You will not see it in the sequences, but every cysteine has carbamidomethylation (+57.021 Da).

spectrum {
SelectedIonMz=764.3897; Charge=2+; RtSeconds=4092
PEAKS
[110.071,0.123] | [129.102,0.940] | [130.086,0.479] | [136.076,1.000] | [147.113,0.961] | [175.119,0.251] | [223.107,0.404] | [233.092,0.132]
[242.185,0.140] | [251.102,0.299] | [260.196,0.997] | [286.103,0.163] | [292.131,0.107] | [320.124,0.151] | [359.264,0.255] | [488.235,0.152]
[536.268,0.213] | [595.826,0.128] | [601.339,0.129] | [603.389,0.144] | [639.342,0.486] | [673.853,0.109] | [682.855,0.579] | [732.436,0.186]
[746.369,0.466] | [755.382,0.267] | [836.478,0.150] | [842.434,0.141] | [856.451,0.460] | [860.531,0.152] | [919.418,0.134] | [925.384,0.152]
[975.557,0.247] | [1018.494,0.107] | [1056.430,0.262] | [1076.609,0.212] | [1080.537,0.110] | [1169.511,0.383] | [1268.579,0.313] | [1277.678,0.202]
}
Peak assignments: 129.102 [y1-H2O] | 130.086 [y1-NH3] | 136.076 [immonium Y] | 147.113 [y1] | 223.107 [a2] | 233.092 [b2-H2O] | 242.185 [y2-H2O] | 251.102 [b2] | 260.196 [y2] | 320.124 [b3-H2O] | 359.264 [y3] | 595.826 [y10++] | 603.389 [y5] | 639.342 [y11++] | 673.853 [y12-H2O++] | 682.855 [y12++] | 732.436 [y6] | 755.382 [precursor-H2O++] | 860.531 [y7] | 925.384 [b8] | 975.557 [y8] | 1056.430 [b9] | 1076.609 [y9] | 1169.511 [b10] | 1268.579 [b11] | 1277.678 [y11]
Candidate: YSSNTDKEMLVLK (prob. 99%)
Mods: none
Calculated monoisotopic mass: 1526.7650 Da
Error: -0.1 ppm
From protein: Neutral ceramidase (Asah2, Q9JHE3)
Residues: 249-261
Protein's organism: Mus musculus
Order not fixed by the main ion series: none

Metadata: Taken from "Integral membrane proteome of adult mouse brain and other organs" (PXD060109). Taxon: Mus musculus. Conditions of this sample: genotype: wild type; material: intestine; extract: integral membrane fraction (carbonate-extracted); time: adult. Digestion protease: trypsin.